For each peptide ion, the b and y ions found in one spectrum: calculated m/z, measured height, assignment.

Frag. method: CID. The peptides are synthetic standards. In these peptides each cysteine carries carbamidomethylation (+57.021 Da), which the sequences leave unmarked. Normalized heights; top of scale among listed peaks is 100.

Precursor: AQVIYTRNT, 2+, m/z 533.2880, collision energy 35
946.51=7.0 (b8)
866.47=90.0 (y7)
832.47=30.0 (b7)
767.40=100.0 (y6)
676.37=16.0 (b6)
654.32=92.0 (y5)
575.32=17.0 (b5)
497.77=14.0 (y8++)
491.26=34.0 (y4)
473.76=74.0 (b8++)
433.74=9.0 (y7++)
416.74=4.0 (b7++)
412.26=37.0 (b4)
390.21=16.0 (y3)
384.21=14.0 (y6++)
327.66=1.0 (y5++)
299.17=59.0 (b3)
234.11=5.0 (y2)
200.10=40.0 (b2)

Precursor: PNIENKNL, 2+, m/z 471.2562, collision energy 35
844.45=13.6 (y7)
810.41=6.8 (b7)
730.41=42.4 (y6)
696.37=45.8 (b6)
617.33=32.2 (y5)
568.27=10.2 (b5)
488.28=28.8 (y4)
454.23=100.0 (b4)
422.73=6.8 (y7++)
405.71=33.9 (b7++)
374.24=8.5 (y3)
365.71=1.7 (y6++)
348.69=6.8 (b6++)
325.19=22.0 (b3)
246.14=11.9 (y2)
212.10=49.1 (b2)

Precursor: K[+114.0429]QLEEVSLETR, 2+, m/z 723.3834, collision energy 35
1271.65=2.0 (b10)
1203.62=5.0 (y10)
1170.60=20.0 (b9)
1075.56=100.0 (y9)
1041.56=18.0 (b8)
962.48=60.0 (y8)
928.47=9.0 (b7)
841.44=29.0 (b6)
833.44=37.0 (y7)
742.37=14.0 (b5)
704.39=39.0 (y6)
613.33=16.0 (b4)
605.33=62.0 (y5)
602.31=3.0 (y10++)
585.80=3.0 (b9++)
521.28=2.0 (b8++)
518.29=15.0 (y4)
484.29=34.0 (b3)
481.74=3.0 (y8++)
421.22=1.0 (b6++)
405.21=23.0 (y3)
371.69=4.0 (b5++)
371.20=23.0 (b2)
276.17=20.0 (y2)

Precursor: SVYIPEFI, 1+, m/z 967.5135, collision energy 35
836.42=31.0 (b7)
781.41=9.0 (y6)
689.35=3.0 (b6)
618.35=6.0 (y5)
560.31=1.0 (b5)
505.27=100.0 (y4)
463.26=3.0 (b4)
350.17=2.0 (b3)
279.17=1.0 (y2)

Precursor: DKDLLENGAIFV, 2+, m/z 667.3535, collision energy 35
1216.62=5.0 (b11)
1090.58=2.0 (y10)
1069.55=100.0 (b10)
975.55=3.0 (y9)
956.47=18.0 (b9)
885.43=2.0 (b8)
862.47=12.0 (y8)
828.41=7.0 (b7)
749.38=24.0 (y7)
714.37=27.0 (b6)
620.34=18.0 (y6)
608.81=82.0 (b11++)
585.32=30.0 (b5)
535.28=10.0 (b10++)
506.30=4.0 (y5)
478.74=2.0 (b9++)
472.24=9.0 (b4)
378.24=6.0 (y3)
359.16=2.0 (b3)
265.15=55.0 (y2)
244.13=2.0 (b2)

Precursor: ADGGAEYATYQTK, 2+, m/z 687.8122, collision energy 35
1228.51=6.0 (b12)
1188.55=7.0 (y11)
1131.53=6.0 (y10)
1127.46=10.0 (b11)
1074.51=12.0 (y9)
1003.47=62.0 (y8)
999.41=9.0 (b10)
874.43=100.0 (y7)
836.34=13.0 (b9)
735.29=22.0 (b8)
711.37=88.0 (y6)
664.26=26.0 (b7)
652.29=3.0 (y12++)
640.33=63.0 (y5)
594.78=8.0 (y11++)
539.28=40.0 (y4)
502.24=6.0 (y8++)
501.19=21.0 (b6)
437.72=2.0 (y7++)
376.22=13.0 (y3)
372.15=10.0 (b5)
301.11=8.0 (b4)
248.16=6.0 (y2)
244.09=1.0 (b3)

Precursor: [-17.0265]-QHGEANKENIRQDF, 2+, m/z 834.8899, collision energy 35
1420.68=1.0 (y12)
1260.61=3.0 (b11)
1234.62=15.0 (y10)
1163.58=11.0 (y9)
1104.51=13.0 (b10)
1049.54=14.0 (y8)
991.42=6.0 (b9)
921.44=21.0 (y7)
877.38=2.0 (b8)
792.40=26.0 (y6)
752.35=100.0 (b13++)
748.34=7.0 (b7)
710.84=16.0 (y12++)
694.84=13.0 (b12++)
678.36=8.0 (y5)
630.81=4.0 (b11++)
620.24=16.0 (b6)
582.29=1.0 (y9++)
565.27=22.0 (y4)
506.20=11.0 (b5)
496.22=3.0 (b9++)
435.16=15.0 (b4)
306.12=5.0 (b3)
249.10=6.0 (b2)

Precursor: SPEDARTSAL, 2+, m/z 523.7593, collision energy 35
915.42=27.0 (b9)
862.43=42.0 (y8)
844.38=29.0 (b8)
757.35=8.0 (b7)
733.38=51.0 (y7)
656.30=18.0 (b6)
618.36=33.0 (y6)
547.32=18.0 (y5)
500.20=6.0 (b5)
480.24=100.0 (y9++)
458.21=76.0 (b9++)
431.72=7.0 (y8++)
429.16=19.0 (b4)
422.69=18.0 (b8++)
391.22=6.0 (y4)
379.18=5.0 (b7++)
314.13=13.0 (b3)
290.17=2.0 (y3)
203.14=11.0 (y2)
185.09=11.0 (b2)

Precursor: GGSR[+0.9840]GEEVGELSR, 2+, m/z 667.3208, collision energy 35
1159.52=4.0 (b12)
1072.49=9.0 (b11)
975.47=89.0 (y9)
959.41=12.0 (b10)
918.45=15.0 (y8)
830.36=3.0 (b9)
789.41=36.0 (y7)
773.34=17.0 (b8)
660.37=32.0 (y6)
638.81=7.0 (y12++)
610.30=10.0 (y11++)
580.26=1.0 (b12++)
566.78=11.0 (y10++)
561.30=100.0 (y5)
545.23=3.0 (b6)
504.28=15.0 (y4)
416.19=1.0 (b5)
375.24=29.0 (y3)
359.17=5.0 (b4)
262.15=15.0 (y2)
202.08=1.0 (b3)

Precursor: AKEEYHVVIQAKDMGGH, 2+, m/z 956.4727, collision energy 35
1756.87=12.0 (b16)
1699.85=5.0 (b15)
1642.83=11.0 (b14)
1583.76=3.0 (y14)
1511.79=26.0 (b13)
1454.72=15.0 (y13)
1396.76=13.0 (b12)
1291.66=31.0 (y12)
1268.66=21.0 (b11)
1197.63=25.0 (b10)
1154.60=31.0 (y11)
1069.57=49.0 (b9)
1055.53=78.0 (y10)
920.95=9.0 (y16++)
878.94=37.0 (b16++)
857.42=100.0 (b7)
850.43=6.0 (b15++)
843.38=20.0 (y8)
821.92=11.0 (b14++)
792.39=11.0 (y14++)
758.35=28.0 (b6)
756.40=4.0 (b13++)
727.86=2.0 (y13++)
715.32=28.0 (y7)
698.88=2.0 (b12++)
646.33=3.0 (y12++)
644.28=13.0 (y6)
621.29=16.0 (b5)
599.32=2.0 (b10++)
577.80=4.0 (y11++)
516.19=16.0 (y5)
458.22=10.0 (b4)
422.19=3.0 (y8++)
401.16=19.0 (y4)

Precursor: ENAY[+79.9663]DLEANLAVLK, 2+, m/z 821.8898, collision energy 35
1496.67=7.0 (b13)
1399.69=12.0 (y12)
1383.58=14.0 (b12)
1328.65=23.0 (y11)
1284.51=10.0 (b11)
1213.48=7.0 (b10)
1100.39=6.0 (b9)
1085.62=44.0 (y10)
986.35=9.0 (b8)
970.59=28.0 (y9)
915.31=18.0 (b7)
857.51=95.0 (y8)
786.27=15.0 (b6)
757.37=6.0 (y13++)
728.47=100.0 (y7)
700.35=27.0 (y12++)
673.19=6.0 (b5)
664.83=5.0 (y11++)
657.43=52.0 (y6)
558.16=5.0 (b4)
543.39=21.0 (y5)
430.30=34.0 (y4)
429.26=2.0 (y8++)
359.27=22.0 (y3)
315.13=4.0 (b3)
260.20=15.0 (y2)
244.09=2.0 (b2)

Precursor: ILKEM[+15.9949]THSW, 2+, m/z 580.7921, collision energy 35
1047.49=3.5 (y8)
956.49=14.0 (b8)
934.41=59.7 (y7)
869.45=33.3 (b7)
806.31=52.6 (y6)
732.40=10.5 (b6)
677.27=15.8 (y5)
631.35=7.0 (b5)
530.24=12.3 (y4)
524.25=70.2 (y8++)
484.31=17.5 (b4)
478.75=70.2 (b8++)
467.71=100.0 (y7++)
435.23=21.1 (b7++)
429.19=10.5 (y3)
403.66=5.3 (y6++)
355.27=3.5 (b3)
316.18=3.5 (b5++)
292.13=31.6 (y2)
227.18=15.8 (b2)
205.10=14.0 (y1)